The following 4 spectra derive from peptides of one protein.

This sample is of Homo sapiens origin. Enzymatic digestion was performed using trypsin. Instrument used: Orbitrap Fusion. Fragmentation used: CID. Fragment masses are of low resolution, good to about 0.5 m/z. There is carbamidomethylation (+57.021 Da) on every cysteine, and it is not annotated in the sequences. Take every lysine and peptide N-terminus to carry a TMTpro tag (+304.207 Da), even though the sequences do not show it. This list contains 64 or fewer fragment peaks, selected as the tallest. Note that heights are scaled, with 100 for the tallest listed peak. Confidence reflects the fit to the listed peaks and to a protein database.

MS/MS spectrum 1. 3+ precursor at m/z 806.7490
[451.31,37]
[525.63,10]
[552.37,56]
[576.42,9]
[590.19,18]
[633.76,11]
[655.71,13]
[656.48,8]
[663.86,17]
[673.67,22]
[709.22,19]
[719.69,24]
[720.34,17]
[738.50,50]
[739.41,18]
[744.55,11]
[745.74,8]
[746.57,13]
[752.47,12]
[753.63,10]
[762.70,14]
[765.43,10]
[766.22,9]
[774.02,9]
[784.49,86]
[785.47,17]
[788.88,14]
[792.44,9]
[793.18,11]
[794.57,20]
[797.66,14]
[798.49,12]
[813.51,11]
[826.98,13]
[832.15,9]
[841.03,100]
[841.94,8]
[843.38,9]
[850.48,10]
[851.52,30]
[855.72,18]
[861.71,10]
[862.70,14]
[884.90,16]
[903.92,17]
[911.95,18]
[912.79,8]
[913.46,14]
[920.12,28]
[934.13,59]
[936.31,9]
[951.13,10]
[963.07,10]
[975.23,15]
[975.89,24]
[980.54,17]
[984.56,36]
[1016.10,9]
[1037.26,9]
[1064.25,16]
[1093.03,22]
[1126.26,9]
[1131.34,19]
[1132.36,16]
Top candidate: SGPYGFHEMQELWTK
Conf.: very high
Could also be: n/a
Matched peaks: 451.31 -> y(1), 552.37 -> y(2), 590.19 -> b(8)^2+, 655.71 -> b(9)^2+, 738.50 -> y(3), 739.41 -> y(3) 13C, 784.49 -> b(11)^2+, 826.98 -> y(10)^2+, 841.03 -> b(12)^2+, 851.52 -> y(4), 855.72 -> y(11)^2+, 913.46 -> b(6), 934.13 -> b(13)^2+, 980.54 -> y(5), 984.56 -> b(14)^2+

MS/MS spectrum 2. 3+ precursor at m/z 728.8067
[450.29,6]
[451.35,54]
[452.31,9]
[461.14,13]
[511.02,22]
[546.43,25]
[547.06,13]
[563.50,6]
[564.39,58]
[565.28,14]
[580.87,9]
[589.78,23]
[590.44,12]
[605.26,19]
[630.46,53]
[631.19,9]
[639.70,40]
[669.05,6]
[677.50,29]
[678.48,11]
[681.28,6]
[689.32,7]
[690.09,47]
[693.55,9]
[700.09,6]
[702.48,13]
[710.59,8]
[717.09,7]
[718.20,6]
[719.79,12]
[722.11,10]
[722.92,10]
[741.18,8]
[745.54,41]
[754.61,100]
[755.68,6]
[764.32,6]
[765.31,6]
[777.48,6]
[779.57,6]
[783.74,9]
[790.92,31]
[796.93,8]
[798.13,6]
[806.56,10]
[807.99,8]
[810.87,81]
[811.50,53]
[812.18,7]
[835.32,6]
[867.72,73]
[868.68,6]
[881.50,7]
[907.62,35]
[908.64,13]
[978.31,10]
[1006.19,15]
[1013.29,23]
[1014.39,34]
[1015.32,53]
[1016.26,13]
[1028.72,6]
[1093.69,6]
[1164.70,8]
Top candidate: KLAVASVTEILK
Conf.: very high
Could also be: n/a
Matched peaks: 451.35 -> y(1), 452.31 -> y(1) 13C, 511.02 -> b(4)^2+, 546.43 -> y(2)-18 or b(5)^2+, 564.39 -> y(2), 565.28 -> y(2) 13C, 580.87 -> b(6)-18^2+, 589.78 -> b(6)^2+, 630.46 -> b(7)-18^2+, 639.70 -> b(7)^2+, 677.50 -> y(3), 678.48 -> y(3) 13C, 690.09 -> b(8)^2+, 722.92 -> parent-18^3+, 745.54 -> b(9)-18^2+, 754.61 -> b(9)^2+, 806.56 -> y(4), 810.87 -> b(10)^2+, 867.72 -> b(11)^2+, 907.62 -> y(5), 908.64 -> y(5) 13C, 1093.69 -> y(7), 1164.70 -> y(8)

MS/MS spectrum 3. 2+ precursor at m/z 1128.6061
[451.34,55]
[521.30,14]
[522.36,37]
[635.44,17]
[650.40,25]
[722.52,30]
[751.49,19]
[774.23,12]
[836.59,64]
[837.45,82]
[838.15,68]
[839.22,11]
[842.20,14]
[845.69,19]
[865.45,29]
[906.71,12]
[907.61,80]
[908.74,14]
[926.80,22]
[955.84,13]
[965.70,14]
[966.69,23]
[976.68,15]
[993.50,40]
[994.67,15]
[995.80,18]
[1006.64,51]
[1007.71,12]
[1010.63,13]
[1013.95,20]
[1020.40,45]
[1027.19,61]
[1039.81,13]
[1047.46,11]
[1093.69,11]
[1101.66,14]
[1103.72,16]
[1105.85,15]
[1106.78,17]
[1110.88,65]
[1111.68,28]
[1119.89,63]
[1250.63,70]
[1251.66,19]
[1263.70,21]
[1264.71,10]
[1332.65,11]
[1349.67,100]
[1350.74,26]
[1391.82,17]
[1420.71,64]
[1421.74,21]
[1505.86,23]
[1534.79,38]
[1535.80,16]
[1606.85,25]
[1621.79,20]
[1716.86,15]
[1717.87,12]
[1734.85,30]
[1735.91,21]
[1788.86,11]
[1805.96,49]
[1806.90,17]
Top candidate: SEETNQQEVANSLAK
Conf.: very high
Could also be: n/a
Matched peaks: 451.34 -> y(1), 521.30 -> b(2), 522.36 -> y(2), 635.44 -> y(3), 650.40 -> b(3), 722.52 -> y(4), 751.49 -> b(4), 836.59 -> y(5), 837.45 -> a(5), 865.45 -> b(5), 907.61 -> y(6), 908.74 -> y(6) 13C, 993.50 -> b(6), 994.67 -> b(6) 13C, 1006.64 -> y(7), 1007.71 -> y(7) 13C, 1119.89 -> parent-18^2+, 1250.63 -> b(8), 1251.66 -> b(8) 13C, 1263.70 -> y(9), 1264.71 -> y(9) 13C, 1332.65 -> b(9)-17, 1349.67 -> b(9), 1350.74 -> b(9) 13C, 1391.82 -> y(10), 1420.71 -> b(10), 1421.74 -> b(10) 13C, 1505.86 -> y(11), 1534.79 -> b(11), 1535.80 -> b(11) 13C, 1606.85 -> y(12), 1621.79 -> b(12), 1716.86 -> b(13)-18, 1734.85 -> b(13), 1735.91 -> y(13), 1788.86 -> b(14)-17, 1805.96 -> b(14), 1806.90 -> b(14) 13C

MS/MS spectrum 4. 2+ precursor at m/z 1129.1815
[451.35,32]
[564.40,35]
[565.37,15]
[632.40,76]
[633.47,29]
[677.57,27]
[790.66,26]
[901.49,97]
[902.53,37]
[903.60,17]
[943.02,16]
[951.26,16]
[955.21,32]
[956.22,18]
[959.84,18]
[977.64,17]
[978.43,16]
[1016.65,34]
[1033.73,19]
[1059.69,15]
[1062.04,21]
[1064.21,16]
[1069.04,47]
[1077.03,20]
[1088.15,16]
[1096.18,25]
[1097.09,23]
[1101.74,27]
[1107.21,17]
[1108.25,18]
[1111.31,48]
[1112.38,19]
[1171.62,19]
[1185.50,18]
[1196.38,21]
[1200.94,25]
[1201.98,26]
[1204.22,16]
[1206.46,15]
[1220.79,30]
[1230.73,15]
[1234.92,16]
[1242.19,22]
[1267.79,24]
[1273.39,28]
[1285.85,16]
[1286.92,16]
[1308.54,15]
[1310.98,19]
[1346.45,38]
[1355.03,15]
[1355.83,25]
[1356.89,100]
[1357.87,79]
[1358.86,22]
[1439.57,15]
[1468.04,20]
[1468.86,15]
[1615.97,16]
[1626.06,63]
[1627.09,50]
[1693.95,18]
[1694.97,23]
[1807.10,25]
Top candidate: IVDGPDPENIILILK
Conf.: very high
Could also be: n/a
Matched peaks: 451.35 -> y(1), 564.40 -> y(2), 565.37 -> y(2) 13C, 632.40 -> b(3), 633.47 -> b(3) 13C, 677.57 -> y(3), 790.66 -> y(4), 901.49 -> b(6), 902.53 -> b(6) 13C, 1016.65 -> y(6), 1356.89 -> y(9), 1357.87 -> y(9) 13C, 1626.06 -> y(12), 1627.09 -> y(12) 13C, 1693.95 -> b(13), 1694.97 -> b(13) 13C, 1807.10 -> b(14)

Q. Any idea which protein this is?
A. DnaJ homolog subfamily C member 13 (DNAJC13, O75165).